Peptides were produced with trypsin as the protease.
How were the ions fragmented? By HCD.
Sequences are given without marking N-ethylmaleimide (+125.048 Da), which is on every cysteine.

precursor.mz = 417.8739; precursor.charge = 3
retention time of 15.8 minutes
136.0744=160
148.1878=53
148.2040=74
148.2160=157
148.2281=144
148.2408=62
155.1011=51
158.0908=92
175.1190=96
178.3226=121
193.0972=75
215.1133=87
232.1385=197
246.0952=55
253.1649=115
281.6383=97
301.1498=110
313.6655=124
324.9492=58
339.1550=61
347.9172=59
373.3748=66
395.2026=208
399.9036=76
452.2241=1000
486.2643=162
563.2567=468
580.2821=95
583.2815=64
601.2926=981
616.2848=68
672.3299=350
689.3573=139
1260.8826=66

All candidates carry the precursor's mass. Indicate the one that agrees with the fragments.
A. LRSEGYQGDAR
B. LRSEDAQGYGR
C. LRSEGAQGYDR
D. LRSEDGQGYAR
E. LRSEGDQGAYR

Candidate B.

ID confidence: near certain, 99%
Assignments: Imm-Y at 136.0744; y1-NH3 at 158.0908; y1 at 175.1190; y2-NH3 at 215.1133; y2 at 232.1385; b2-NH3 at 253.1649; b5^2 at 301.1498; y3 at 395.2026; y4 at 452.2241; b4 at 486.2643; y5-NH3 at 563.2567; y5 at 580.2821; b5-H2O at 583.2815; b5 at 601.2926; b6 at 672.3299